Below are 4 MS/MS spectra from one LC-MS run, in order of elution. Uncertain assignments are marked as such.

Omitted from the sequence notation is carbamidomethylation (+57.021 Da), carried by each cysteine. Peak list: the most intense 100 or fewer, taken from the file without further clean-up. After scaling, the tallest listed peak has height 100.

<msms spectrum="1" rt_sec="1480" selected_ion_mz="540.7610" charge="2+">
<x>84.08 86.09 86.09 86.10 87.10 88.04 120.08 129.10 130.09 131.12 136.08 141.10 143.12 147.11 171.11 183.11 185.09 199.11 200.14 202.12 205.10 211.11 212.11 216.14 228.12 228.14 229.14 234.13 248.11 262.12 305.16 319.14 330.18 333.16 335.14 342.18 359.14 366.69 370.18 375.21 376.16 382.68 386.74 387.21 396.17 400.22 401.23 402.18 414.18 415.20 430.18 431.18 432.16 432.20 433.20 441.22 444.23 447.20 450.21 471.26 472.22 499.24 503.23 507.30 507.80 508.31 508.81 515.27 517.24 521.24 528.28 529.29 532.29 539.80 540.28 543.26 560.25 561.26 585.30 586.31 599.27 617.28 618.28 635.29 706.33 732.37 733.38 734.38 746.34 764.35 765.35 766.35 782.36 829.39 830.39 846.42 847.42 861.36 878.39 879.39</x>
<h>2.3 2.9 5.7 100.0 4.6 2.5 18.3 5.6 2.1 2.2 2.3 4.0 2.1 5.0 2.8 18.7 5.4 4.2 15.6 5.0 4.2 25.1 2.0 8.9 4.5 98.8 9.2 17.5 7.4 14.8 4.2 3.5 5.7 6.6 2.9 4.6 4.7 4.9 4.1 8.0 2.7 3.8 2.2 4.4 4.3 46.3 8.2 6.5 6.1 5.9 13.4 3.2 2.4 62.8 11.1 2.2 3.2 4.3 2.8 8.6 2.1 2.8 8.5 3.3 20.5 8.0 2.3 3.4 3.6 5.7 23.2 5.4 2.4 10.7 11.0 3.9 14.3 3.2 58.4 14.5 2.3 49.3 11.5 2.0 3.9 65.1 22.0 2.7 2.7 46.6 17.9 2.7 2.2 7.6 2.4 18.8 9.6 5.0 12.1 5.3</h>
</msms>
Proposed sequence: INFGGAP[Oxidation]TCK (30%); something unlisted (70%)
Explained peaks: imm. K-NH3 84.08; imm. L/I 86.10; imm. L/I M+1 87.10; imm. F 120.08; y1-H2O 129.10; y1-NH3 130.09; y1 147.11; a2 200.14; b2-NH3 211.11; b2-NH3 M+1 212.11; b2 228.14; b2 M+1 229.14; int. FGG 262.12; int. NFG 319.14; int. FGGA 333.16; b3 375.21; int. NFGG 376.16; b4-NH3 415.20; b5-NH3 472.22; y4-H2O 503.23; y4 521.24; b6-NH3 543.26; y7 706.33

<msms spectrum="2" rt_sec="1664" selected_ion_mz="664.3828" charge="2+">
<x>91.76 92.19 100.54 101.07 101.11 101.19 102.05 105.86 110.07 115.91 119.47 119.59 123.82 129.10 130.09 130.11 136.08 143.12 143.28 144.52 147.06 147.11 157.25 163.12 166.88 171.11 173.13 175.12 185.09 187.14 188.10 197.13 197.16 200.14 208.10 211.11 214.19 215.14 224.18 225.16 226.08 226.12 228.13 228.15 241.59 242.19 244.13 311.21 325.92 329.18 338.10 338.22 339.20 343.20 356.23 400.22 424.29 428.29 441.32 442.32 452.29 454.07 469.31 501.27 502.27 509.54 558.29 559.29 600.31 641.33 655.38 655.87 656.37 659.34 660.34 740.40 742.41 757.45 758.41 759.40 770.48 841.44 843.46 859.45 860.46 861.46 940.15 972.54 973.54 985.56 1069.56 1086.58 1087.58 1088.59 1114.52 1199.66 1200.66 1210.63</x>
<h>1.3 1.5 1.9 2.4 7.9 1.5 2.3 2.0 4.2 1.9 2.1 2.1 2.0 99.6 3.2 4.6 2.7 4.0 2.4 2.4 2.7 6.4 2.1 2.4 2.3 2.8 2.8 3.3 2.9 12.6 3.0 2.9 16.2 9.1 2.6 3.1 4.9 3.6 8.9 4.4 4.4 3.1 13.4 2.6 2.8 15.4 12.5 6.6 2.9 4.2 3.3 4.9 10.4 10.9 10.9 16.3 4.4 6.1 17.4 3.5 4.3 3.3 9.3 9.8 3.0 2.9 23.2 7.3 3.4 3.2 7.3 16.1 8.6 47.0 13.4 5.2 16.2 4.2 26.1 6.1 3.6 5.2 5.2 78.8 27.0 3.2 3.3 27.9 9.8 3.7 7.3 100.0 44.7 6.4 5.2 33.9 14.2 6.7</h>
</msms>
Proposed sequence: KINITVTGTGVN[Ammonia-loss]K (75%); something unlisted (25%)
Explained peaks: a1 101.11; y1-H2O 129.10; y1-NH3 130.09; y1-H2O M+1 130.11; y1 147.11; int. IT-CO 187.14; int. IT-H2O 197.13; int. IN-CO 200.14; a2 214.19; int. IT 215.14; b2-H2O 224.18; b2-NH3 225.16; y2-H2O 226.12; int. IN 228.13; b2 242.19; y2 244.13; int. NIT 329.18; b3-H2O 338.22; b3-NH3 339.20; y3 343.20; b3 356.23; y4 400.22; a4 441.32; a4 M+1 442.32; b4-NH3 452.29; b4 469.31; y5 501.27; y5 M+1 502.27; y6 558.29; y6 M+1 559.29; y7-H2O 641.33; prec-H2O^2 655.38; prec-NH3^2 655.87; prec-NH3^2 M+1 656.37; y7 659.34; y7 M+1 660.34; y8-H2O 740.40; y8 758.41; y8 M+1 759.40; b7 770.48; y9-H2O 841.44; y9 859.45; y9 M+1 860.46; y9 M+2 861.46; y10 972.54; y10 M+1 973.54; b10 985.56; y11-NH3 1069.56; y11 1086.58; y11 M+1 1087.58; y11 M+2 1088.59; y12 1199.66; y12 M+1 1200.66

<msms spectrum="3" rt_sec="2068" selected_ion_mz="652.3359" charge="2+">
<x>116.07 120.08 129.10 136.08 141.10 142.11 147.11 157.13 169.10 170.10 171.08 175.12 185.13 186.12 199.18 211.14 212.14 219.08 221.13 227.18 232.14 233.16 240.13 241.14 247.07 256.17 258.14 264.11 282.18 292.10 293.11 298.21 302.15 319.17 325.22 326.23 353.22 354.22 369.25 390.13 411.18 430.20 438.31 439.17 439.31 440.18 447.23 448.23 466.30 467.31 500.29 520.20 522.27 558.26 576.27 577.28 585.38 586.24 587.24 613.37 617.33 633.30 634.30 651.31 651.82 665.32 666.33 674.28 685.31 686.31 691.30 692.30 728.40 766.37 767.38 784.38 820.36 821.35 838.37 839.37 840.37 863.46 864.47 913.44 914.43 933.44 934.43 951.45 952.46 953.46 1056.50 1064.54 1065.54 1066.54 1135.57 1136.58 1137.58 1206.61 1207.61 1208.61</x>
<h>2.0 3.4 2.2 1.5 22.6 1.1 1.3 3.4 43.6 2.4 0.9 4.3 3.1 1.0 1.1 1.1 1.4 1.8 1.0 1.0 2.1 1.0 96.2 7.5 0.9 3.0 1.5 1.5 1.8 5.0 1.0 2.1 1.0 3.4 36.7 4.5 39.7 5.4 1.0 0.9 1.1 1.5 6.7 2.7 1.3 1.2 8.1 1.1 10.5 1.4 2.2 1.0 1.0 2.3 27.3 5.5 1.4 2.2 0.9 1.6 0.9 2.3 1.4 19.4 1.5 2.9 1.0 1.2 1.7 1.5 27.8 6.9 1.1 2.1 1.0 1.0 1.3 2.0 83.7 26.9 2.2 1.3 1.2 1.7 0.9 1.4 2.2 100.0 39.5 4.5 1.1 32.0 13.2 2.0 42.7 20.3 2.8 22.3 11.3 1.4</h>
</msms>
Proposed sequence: PAAILFDEQSGR (99%)
Precursor mass error: +0.3 ppm
Explained peaks: imm. F 120.08; a2 141.10; a2 M+1 142.11; int. AI-CO 157.13; b2 169.10; b2 M+1 170.10; y1 175.12; int. AI 185.13; int. IL-CO 199.18; a3 212.14; int. IL 227.18; y2 232.14; b3 240.13; b3 M+1 241.14; int. AAI 256.17; int. AIL 298.21; y3-NH3 302.15; y3 319.17; a4 325.22; a4 M+1 326.23; b4 353.22; b4 M+1 354.22; int. AAIL 369.25; y7-NH3^2 411.18; y4-NH3 430.20; a5 438.31; a5 M+1 439.31; y4 447.23; y4 M+1 448.23; b5 466.30; b5 M+1 467.31; int. FDEQ 520.20; y5-H2O 558.26; y5 576.27; y5 M+1 577.28; a6 585.38; b6 613.37; y6-NH3 674.28; y6 691.30; y6 M+1 692.30; b7 728.40; y7-H2O 820.36; y7-NH3 821.35; y7 838.37; y7 M+1 839.37; y7 M+2 840.37; y8-H2O 933.44; y8-NH3 934.43; y8 951.45; y8 M+1 952.46; y8 M+2 953.46; y9 1064.54; y9 M+1 1065.54; y9 M+2 1066.54; y10 1135.57; y10 M+1 1136.58; y10 M+2 1137.58; y11 1206.61; y11 M+1 1207.61; y11 M+2 1208.61

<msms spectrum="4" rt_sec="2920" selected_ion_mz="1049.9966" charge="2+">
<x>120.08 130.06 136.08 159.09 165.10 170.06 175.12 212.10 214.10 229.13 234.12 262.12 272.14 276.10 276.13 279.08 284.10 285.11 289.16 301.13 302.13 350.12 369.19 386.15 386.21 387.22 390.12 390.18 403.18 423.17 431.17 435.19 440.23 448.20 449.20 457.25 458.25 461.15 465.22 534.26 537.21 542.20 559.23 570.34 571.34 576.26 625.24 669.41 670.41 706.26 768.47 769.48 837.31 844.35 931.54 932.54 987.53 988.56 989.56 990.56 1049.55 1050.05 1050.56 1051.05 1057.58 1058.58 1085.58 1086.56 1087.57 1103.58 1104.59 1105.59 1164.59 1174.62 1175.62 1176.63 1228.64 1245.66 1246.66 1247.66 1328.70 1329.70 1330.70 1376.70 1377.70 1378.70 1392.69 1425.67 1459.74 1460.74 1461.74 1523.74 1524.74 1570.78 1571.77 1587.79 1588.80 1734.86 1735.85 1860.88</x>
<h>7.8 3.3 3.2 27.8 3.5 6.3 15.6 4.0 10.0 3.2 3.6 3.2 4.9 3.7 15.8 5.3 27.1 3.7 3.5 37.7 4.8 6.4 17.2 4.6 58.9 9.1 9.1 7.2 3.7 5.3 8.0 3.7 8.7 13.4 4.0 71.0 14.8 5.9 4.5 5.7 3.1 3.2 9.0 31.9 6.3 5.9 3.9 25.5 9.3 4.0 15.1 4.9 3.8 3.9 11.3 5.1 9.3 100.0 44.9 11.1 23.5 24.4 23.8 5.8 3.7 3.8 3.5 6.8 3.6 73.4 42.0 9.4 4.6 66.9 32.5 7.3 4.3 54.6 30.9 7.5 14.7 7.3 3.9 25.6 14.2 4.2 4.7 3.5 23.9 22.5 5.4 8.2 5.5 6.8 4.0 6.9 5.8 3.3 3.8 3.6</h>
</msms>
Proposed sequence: WNFQM[Oxidation]MAAN[Deamidated]GYVVIAPNR (95%)
Precursor mass error: +1.0 ppm
Explained peaks: imm. F 120.08; imm. Y 136.08; imm. W 159.09; y1 175.12; int. PN 212.10; int. NF-CO 234.12; int. NF 262.12; y2-NH3 272.14; int. QM[Oxidation] 276.10; int. FQ 276.13; int. M[Oxidation]M 279.08; b2-NH3 284.10; b2-NH3 M+1 285.11; y2 289.16; b2 301.13; b2 M+1 302.13; int. M[Oxidation]MA 350.12; y3-NH3 369.19; y3 386.21; y3 M+1 387.22; int. NFQ 390.18; int. FQM[Oxidation] 423.17; b3-NH3 431.17; int. N[Deamidated]GYV 435.19; y4-NH3 440.23; b3 448.20; b3 M+1 449.20; y4 457.25; y4 M+1 458.25; int. NFQM[Oxidation] 537.21; b4-NH3 559.23; y5 570.34; y5 M+1 571.34; b4 576.26; y6 669.41; y6 M+1 670.41; b5-NH3 706.26; y7 768.47; y7 M+1 769.48; b6-NH3 837.31; y8 931.54; y8 M+1 932.54; y9 988.56; y9 M+1 989.56; y9 M+2 990.56; y10-NH3 1086.56; y10-NH3 M+1 1087.57; y10 1103.58; y10 M+1 1104.59; y10 M+2 1105.59; y11 1174.62; y11 M+1 1175.62; y11 M+2 1176.63; y12-NH3 1228.64; y12 1245.66; y12 M+1 1246.66; y12 M+2 1247.66; y13 1376.70; y13 M+1 1377.70; y13 M+2 1378.70; y14-CH4SO 1459.74; y14-CH4SO M+1 1460.74; y14-CH4SO M+2 1461.74; y14 1523.74; y14 M+1 1524.74; y15-CH4SO 1587.79; y15-CH4SO M+1 1588.80; y16-CH4SO 1734.86; y16-CH4SO M+1 1735.85; b17-CH4SO 1860.88

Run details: The specimen is from Prevotella intermedia ATCC 25611 = DSM 20706. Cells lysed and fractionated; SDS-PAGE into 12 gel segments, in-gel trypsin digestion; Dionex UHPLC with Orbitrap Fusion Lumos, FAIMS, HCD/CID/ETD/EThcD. Enzyme: trypsin. Instrument: Orbitrap Fusion Lumos.